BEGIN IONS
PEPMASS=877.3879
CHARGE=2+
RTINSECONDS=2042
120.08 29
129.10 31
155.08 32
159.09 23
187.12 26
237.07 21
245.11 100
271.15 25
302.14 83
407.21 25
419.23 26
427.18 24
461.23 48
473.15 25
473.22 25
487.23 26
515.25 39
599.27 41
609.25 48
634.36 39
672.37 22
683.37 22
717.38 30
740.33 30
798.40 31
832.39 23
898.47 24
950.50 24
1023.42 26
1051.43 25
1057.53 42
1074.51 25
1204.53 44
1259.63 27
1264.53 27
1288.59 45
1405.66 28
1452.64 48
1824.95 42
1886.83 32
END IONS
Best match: DDMKHLWDYTFGPE
Match confidence: 90%
Modifications: none
Molecular formula: C80H108N18O25S
Monoisotopic mass: 1752.7454 Da
Mass error: +9.0 ppm
Share of listed intensity explained: 34%
Backbone bonds with an ion: 5 of 13
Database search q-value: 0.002
From protein: Actin-related protein 2 (ACTR2, P61160)
Precursor neutral mass: 1752.761 Da
Interpreted peaks: y(2) (245.11) | y(3) (302.14) | b(11) (1452.64) | b(5)-H2O (609.25) | b(9) (1204.53) | b(6) (740.33) | immonium F (120.08) | y(10) (1264.53) | b(8)-H2O (1023.42) | immonium W (159.09)

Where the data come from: The sample analysed here came from Homo sapiens. Sample conditions: run type: fraction series; strain: IHW09063; material: HLA-homozygous B lymphoblastoid cells; medium: RPMI with 15% fetal bovine serum and sodium pyruvate; extract: HLA-DQ-bound peptides (SPVL3 antibody affinity eluate); fraction: RP-HPLC fraction 24. No enzymatic digestion preceded the measurement of these peptides. Instrument used: TripleTOF 5600.